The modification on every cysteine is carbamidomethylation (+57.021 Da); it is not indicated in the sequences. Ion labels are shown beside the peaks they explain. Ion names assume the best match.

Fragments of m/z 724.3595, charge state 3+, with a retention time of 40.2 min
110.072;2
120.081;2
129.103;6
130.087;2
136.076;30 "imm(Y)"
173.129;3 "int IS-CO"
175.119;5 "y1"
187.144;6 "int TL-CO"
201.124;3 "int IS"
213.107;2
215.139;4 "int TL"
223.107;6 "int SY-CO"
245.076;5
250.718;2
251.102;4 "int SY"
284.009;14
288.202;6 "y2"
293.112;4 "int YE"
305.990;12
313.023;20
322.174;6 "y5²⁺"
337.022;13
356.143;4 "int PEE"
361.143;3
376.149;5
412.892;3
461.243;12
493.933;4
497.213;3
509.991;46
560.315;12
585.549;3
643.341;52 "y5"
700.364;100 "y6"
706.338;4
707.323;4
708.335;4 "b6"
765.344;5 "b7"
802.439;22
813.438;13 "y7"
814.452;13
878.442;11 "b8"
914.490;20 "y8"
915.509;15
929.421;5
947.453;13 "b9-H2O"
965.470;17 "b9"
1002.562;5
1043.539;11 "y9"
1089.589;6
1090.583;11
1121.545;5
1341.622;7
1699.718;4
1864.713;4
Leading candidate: KYNNSTGISYETLGPEELR
Probability correct: 99%
Mods: none
Calculated monoisotopic mass: 2170.0542 Da
Precursor mass error: +1.1 ppm
Organism: Homo sapiens
Observed mass: 2170.057 Da

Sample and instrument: The sample was taken from Homo sapiens. Fragmented by HCD.